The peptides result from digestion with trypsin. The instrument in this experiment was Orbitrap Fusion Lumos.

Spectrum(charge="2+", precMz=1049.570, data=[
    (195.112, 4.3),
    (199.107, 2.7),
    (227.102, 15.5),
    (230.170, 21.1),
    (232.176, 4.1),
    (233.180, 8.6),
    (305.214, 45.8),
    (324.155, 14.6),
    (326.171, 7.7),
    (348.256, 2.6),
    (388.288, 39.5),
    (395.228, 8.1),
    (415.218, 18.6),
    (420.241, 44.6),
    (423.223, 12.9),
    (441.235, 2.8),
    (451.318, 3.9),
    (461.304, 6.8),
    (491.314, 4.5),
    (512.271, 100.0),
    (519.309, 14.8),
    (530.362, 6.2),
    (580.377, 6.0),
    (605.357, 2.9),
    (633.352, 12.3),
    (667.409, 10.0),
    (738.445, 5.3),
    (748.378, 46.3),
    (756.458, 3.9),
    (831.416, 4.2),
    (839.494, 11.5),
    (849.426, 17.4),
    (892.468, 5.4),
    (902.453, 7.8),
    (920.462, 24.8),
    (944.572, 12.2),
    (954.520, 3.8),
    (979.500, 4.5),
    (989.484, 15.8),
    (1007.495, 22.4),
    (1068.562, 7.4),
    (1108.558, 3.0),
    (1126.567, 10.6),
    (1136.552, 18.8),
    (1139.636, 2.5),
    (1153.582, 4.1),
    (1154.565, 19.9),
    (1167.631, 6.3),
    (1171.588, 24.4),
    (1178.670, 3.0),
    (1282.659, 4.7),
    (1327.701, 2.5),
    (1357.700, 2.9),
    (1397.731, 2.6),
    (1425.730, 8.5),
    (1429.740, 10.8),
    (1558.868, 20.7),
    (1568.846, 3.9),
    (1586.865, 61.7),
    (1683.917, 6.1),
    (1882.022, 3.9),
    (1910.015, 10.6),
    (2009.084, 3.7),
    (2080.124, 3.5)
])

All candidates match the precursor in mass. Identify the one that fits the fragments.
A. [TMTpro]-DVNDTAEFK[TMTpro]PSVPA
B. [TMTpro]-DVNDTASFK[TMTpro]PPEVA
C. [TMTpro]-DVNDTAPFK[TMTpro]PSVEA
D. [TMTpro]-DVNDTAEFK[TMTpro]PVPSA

Answer: B
The counts of b and y ions that match are 8 for A, 16 for B, 8 for C and 8 for D.

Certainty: high, 99%
Matched peaks:
- internal PP, 195.112
- internal PE-CO, 199.107
- internal PE, 227.102
- intact tag, 305.214
- internal PPE, 324.155
- internal PEV, 326.171
- y4, 415.218
- b1, 420.241
- internal PPEV, 423.223
- a2, 491.314
- y5, 512.271
- b2, 519.309
- internal K[TMTpro]P, 530.362
- internal FK[TMTpro], 580.377
- a3, 605.357
- b3, 633.352
- internal SFK[TMTpro], 667.409
- internal ASFK[TMTpro], 738.445
- b4, 748.378
- internal K[TMTpro]PPE, 756.458
- b5-H2O, 831.416
- b5, 849.426
- a6, 892.468
- b6-H2O, 902.453
- b6, 920.462
- y6, 944.572
- a7, 979.500
- b7-H2O, 989.484
- b7, 1007.495
- a8, 1126.567
- b8-H2O, 1136.552
- b8, 1154.565
- y8, 1178.670
- a9, 1558.868
- b9-H2O, 1568.846
- b9, 1586.865
- b10, 1683.917
- a12, 1882.022
- b12, 1910.015
- b13, 2009.084